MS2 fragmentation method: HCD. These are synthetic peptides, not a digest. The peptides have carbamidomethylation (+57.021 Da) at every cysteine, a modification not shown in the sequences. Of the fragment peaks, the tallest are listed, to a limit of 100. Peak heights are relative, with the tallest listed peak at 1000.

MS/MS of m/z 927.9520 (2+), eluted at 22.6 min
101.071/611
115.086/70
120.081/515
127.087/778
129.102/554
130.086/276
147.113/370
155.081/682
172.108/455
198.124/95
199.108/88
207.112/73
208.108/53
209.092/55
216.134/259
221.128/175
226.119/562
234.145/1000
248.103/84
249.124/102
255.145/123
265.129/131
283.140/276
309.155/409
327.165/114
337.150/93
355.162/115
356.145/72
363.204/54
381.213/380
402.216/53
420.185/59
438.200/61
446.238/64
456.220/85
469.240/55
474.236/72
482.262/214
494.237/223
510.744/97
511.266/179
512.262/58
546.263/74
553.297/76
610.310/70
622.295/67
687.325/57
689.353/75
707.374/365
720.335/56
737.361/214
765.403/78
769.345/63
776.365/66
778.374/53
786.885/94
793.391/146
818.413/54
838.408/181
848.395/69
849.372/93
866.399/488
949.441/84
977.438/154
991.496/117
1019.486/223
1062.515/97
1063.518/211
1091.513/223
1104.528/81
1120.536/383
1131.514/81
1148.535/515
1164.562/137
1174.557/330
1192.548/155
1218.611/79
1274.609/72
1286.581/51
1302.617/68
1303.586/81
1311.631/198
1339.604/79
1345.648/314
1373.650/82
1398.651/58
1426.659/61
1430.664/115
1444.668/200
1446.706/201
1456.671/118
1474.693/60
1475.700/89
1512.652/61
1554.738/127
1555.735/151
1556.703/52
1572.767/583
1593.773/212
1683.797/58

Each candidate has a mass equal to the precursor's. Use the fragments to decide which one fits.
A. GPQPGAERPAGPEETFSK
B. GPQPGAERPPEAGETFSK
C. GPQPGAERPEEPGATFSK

C, GPQPGAERPEEPGATFSK. Series b and y, matched ions: 15 for A, 15 for B and 20 for C.

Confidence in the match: 0.99
Explained peaks:
147.113 y1+
234.145 y2+
381.213 y3+
482.262 y4+
553.297 y5+
707.374 y7+
1062.515 y10+
1218.611 y11+
1475.700 y14+
1572.767 y15+
786.885 y15++
155.081 b2+
283.140 b3+
793.391 b8+
1019.486 b10+
1148.535 b11+
1302.617 b13+
1373.650 b14+
687.325 b14++
1474.693 b15+
129.102 y1-H2O+
130.086 y1-NH3+
216.134 y2-H2O+
363.204 y3-H2O+
689.353 y7-H2O+
818.413 y8-H2O+
1554.738 y15-H2O+
1555.735 y15-NH3+
778.374 y15-NH3++
1683.797 y16-NH3+
265.129 b3-H2O+
420.185 b5-NH3+
776.365 b8-NH3+
1131.514 b11-NH3+
1456.671 b15-H2O+
127.087 a2+
255.145 a3+
765.403 a8+
991.496 a10+
1120.536 a11+
1274.609 a13+
1345.648 a14+
1446.706 a15+
198.124 internal PQ-CO
221.128 internal TF-CO
226.119 internal PQ
249.124 internal TF
327.165 internal PGAT
355.162 internal PGAE
356.145 internal PEE
474.236 internal PGATF
511.266 internal PGAER
101.071 immonium Q
120.081 immonium F